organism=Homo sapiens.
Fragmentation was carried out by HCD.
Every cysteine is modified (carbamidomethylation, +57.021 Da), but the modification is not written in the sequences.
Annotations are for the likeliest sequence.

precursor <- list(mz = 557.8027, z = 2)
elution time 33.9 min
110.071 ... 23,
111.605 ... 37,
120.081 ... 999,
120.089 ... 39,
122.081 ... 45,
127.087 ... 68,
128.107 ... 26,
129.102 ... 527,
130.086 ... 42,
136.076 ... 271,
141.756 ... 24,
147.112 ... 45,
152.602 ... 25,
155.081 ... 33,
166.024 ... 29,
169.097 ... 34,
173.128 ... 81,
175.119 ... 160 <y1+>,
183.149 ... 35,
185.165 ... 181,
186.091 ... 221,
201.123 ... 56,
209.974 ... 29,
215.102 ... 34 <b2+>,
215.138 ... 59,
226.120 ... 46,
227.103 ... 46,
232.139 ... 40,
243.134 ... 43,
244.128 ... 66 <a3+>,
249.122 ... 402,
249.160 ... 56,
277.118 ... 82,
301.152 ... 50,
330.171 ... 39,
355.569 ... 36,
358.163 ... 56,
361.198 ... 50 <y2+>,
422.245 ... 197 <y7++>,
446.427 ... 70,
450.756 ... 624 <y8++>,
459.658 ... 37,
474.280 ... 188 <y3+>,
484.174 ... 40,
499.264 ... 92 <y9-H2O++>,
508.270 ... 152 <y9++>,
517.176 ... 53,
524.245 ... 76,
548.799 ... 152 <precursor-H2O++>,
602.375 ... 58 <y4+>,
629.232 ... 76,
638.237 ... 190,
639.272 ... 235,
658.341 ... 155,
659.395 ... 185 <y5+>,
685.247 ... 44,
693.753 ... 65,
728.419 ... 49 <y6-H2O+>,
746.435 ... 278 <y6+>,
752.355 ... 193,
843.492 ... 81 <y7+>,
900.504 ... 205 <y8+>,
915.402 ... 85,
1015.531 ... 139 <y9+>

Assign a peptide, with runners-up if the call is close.
VDGPSGKLWR
Conf.: high

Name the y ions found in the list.
y1, y2, y3, y4, y5, y6, y7, y8 and y9.

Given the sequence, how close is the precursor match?
The calculated m/z is 557.8038, so the error is -2.0 ppm.

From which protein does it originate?
Glyceraldehyde-3-phosphate dehydrogenase (GAPDH, P04406), residues 188 to 197.

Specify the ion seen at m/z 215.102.
The peak at m/z 215.102 is the ion b2+, which here means the first 2 residues (VD), charge 1+.